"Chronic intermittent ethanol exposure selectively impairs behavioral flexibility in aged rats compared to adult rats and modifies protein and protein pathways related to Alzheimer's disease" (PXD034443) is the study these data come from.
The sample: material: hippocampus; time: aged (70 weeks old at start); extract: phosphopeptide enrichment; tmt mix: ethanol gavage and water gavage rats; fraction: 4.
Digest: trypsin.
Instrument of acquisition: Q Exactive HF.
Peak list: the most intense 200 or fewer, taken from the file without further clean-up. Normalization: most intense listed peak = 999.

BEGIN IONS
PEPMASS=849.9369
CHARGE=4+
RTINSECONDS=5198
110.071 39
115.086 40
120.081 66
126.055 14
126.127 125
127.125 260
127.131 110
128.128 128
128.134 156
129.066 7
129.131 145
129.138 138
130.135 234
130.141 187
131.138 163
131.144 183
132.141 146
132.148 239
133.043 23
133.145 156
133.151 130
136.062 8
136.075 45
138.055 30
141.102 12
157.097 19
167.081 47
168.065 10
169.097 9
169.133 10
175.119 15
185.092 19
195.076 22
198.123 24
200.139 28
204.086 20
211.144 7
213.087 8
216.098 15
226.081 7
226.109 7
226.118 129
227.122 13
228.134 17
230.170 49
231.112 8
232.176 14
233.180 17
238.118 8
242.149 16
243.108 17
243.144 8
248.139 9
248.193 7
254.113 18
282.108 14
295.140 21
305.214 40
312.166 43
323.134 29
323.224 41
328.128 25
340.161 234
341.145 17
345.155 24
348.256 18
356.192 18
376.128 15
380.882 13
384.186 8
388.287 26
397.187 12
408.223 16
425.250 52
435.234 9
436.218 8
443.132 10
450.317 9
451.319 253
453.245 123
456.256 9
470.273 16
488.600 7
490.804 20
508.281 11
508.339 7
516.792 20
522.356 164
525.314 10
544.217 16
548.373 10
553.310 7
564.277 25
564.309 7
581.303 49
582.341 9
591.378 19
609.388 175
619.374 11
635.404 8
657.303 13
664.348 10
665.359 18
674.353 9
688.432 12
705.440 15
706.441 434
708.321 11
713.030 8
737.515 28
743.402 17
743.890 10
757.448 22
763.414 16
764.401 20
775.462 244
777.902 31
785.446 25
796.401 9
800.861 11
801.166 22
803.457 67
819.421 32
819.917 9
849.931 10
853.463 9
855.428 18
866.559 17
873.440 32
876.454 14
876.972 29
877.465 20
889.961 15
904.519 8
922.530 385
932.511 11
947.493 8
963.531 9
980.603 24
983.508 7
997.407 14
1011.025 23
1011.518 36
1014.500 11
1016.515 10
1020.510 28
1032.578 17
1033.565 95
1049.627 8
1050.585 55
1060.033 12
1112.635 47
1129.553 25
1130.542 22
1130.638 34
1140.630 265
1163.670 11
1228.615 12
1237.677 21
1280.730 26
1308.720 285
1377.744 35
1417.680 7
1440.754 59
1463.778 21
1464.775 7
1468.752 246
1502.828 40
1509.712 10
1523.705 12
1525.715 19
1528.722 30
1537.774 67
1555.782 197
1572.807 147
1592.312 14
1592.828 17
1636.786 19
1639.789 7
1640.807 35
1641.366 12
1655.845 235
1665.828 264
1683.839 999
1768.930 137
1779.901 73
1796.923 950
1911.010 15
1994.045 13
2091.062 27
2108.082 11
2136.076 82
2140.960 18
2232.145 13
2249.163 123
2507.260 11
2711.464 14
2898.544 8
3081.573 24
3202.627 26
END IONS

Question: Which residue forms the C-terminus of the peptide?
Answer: Lysine, symbol K.

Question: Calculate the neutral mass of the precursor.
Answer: 3395.718 Da, from (m/z − 1.00728) × 4.

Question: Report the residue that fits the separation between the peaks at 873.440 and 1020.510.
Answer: The separation is 147.070, consistent with phenylalanine (F) at residue mass 147.068.

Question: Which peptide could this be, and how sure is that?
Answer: [TMTpro]-K[TMTpro]ENC[Carbamidomethyl]PAC[Carbamidomethyl]SQLPQNIQFS[Phospho]PSAK[TMTpro] (prob. 99%)

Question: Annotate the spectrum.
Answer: 1683.84 = b9, 1796.92 = b10, 706.44 = y4, 922.53 = y6-H3PO4, 1308.72 = b6, 1140.63 = b4, 1665.83 = b9-H2O, 127.13 = tag reporter, 451.32 = y1, 1468.75 = b7, 775.46 = y5-H3PO4, 132.15 = tag reporter, 1655.85 = a9, 130.14 = tag reporter, 340.16 = int. PQN, 1555.78 = b8, 130.14 = tag reporter, 131.14 = tag reporter, 609.39 = y3, 522.36 = y2, 131.14 = tag reporter, 128.13 = tag reporter, 133.15 = tag reporter, 132.14 = tag reporter, 129.13 = tag reporter, 129.14 = tag reporter, 1768.93 = a10, 133.15 = tag reporter, 226.12 = int. PQ, 128.13 = tag reporter, 126.13 = tag reporter, 2249.16 = b14, 453.25 = int. LPQN, 127.13 = tag reporter, 2136.08 = b13, 1779.90 = b10-NH3, 1537.77 = b8-H2O, 120.08 = immonium F, 1440.75 = a7, 1050.59 = y7-H3PO4, 581.30 = int. PQNIQ, 167.08 = int. PS-H2O, 1112.64 = a4, 305.21 = tag ion, 1502.83 = y11-H3PO4, 1011.52 = b12²⁺, 873.44 = y5, 200.14 = int. NI-CO, 737.52 = b1, 1020.51 = y6, 1280.73 = a6, 980.60 = b3, 198.12 = int. PQ-CO, 133.04 = immonium C(cam), 1237.68 = b5, 490.80 = b3²⁺, 157.10 = int. PS-CO, 591.38 = y3-H2O, 185.09 = int. PS, 356.19 = int. QNI, 855.43 = y5-H2O, 866.56 = b2, 243.11 = int. QN, 228.13 = int. NI, 242.15 = int. QL, 544.22 = int. PAC[Carbamidomethyl]SQ, 216.10 = int. SQ, 889.96 = b10-H2O²⁺, 376.13 = int. C[Carbamidomethyl]SQ, 2232.15 = b14-NH3, 657.30 = int. PAC[Carbamidomethyl]SQL, 227.12 = int. PQ+i, 141.10 = int. PA-CO, 1060.03 = b13-NH3²⁺, 688.43 = y4-H2O, 1163.67 = y8-H3PO4, 2108.08 = a13, 2507.26 = b16-NH3, 443.13 = int. QFS[Phospho], 849.93 = p⁴⁺, 582.34 = y8-H3PO4²⁺, 169.10 = int. PA, 947.49 = b11²⁺, 211.14 = int. LP

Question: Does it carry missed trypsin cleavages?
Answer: Yes, 1; the enzyme did not cut after K1.

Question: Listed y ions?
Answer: y1, y2, y3, y4, y5 and y6.